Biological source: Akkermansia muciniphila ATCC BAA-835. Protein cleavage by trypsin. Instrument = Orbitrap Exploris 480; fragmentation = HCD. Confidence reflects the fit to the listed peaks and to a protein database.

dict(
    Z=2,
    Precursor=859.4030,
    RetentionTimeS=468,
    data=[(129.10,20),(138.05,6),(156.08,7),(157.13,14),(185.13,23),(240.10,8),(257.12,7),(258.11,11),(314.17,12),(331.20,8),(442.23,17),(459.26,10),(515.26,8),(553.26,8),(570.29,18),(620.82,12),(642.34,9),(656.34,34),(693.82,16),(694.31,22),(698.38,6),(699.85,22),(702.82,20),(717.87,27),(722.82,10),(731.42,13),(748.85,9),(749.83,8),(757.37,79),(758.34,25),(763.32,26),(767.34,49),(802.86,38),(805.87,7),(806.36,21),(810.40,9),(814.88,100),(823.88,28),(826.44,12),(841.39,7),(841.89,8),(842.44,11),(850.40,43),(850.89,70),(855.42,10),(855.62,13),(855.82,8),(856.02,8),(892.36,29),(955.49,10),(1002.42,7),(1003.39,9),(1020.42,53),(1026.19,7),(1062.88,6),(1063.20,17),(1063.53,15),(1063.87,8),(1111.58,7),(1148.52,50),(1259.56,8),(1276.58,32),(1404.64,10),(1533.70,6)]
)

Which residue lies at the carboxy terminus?
That is alanine (A).

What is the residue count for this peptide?
Peptide length = 15 residues.

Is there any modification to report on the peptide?
Nope.

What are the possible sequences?
LAEQQKQEREASDDA
Match confidence: almost certain

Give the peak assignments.
763.32 [y7], 892.36 [y8 +E], 1020.42 [y9 +Q], 1148.52 [y10 +K], 1276.58 [y11 +Q], 1404.64 [y12 +Q], 702.82 [y12(2+)], 767.34 [y13(2+) +E], 802.86 [y14(2+) +A], 185.13 [b2 +LA], 314.17 [b3 +E], 442.23 [b4 +Q], 570.29 [b5 +Q], 698.38 [b6 +K], 826.44 [b7 +Q], 955.49 [b8 +E], 1111.58 [b9 +R], 620.82 [b10(2+) +E], 656.34 [b11(2+) +A], 699.85 [b12(2+) +S], 757.37 [b13(2+) +D], 814.88 [b14(2+) +D], 1002.42 [y9-H2O], 1003.39 [y9-NH3], 1259.56 [y11-NH3], 693.82 [y12-H2O(2+)], 694.31 [y12-NH3(2+)], 758.34 [y13-H2O(2+)], 553.26 [b5-NH3], 748.85 [b13-NH3(2+)], 805.87 [b14-H2O(2+)], 157.13 [a2], 850.40 [parent-H2O(2+)], 850.89 [parent-NH3(2+)], 240.10 [int(EQ-H2O)], 257.12 [int(QQ)], 258.11 [int(EQ)]